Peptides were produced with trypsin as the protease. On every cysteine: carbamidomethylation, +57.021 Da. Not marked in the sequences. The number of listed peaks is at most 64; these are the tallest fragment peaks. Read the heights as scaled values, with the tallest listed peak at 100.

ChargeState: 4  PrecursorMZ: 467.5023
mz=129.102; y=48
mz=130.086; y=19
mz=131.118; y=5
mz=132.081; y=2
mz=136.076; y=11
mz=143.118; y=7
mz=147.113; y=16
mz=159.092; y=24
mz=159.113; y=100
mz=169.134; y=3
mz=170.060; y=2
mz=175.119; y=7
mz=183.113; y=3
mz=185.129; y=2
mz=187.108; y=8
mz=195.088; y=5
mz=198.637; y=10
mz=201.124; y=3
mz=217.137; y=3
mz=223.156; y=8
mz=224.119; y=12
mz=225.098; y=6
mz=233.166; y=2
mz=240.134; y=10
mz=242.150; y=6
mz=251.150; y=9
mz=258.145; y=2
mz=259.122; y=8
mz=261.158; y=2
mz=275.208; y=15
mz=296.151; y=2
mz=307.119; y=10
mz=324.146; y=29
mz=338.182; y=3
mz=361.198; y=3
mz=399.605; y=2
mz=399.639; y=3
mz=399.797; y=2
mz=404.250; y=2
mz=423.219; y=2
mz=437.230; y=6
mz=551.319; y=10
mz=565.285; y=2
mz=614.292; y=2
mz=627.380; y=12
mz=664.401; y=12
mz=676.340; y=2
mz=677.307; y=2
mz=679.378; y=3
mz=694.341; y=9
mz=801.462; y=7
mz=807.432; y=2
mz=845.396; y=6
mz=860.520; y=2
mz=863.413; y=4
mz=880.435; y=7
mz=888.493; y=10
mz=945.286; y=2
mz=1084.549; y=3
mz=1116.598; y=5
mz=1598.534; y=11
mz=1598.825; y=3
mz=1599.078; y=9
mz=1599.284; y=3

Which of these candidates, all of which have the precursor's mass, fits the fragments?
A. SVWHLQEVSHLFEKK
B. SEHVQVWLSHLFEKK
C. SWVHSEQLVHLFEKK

A

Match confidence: near certain
Fragment annotation: 147.113 y1, 275.208 y2, 404.250 y3, 551.319 y4, 664.401 y5, 801.462 y6, 888.493 y7, 1116.598 y9, 679.378 y11(2+), 187.108 b2, 880.435 b7, 129.102 y1-H2O, 130.086 y1-NH3, 159.113 a2, 223.156 HL-CO internal, 225.098 SH internal, 233.166 LF-CO internal, 240.134 EK-H2O internal, 242.150 LQ internal, 251.150 HL internal, 258.145 EK internal, 261.158 LF internal, 296.151 WH-CO internal, 324.146 WH internal, 338.182 SHL internal, 437.230 WHL internal, 565.285 WHLQ internal, 159.092 imm. W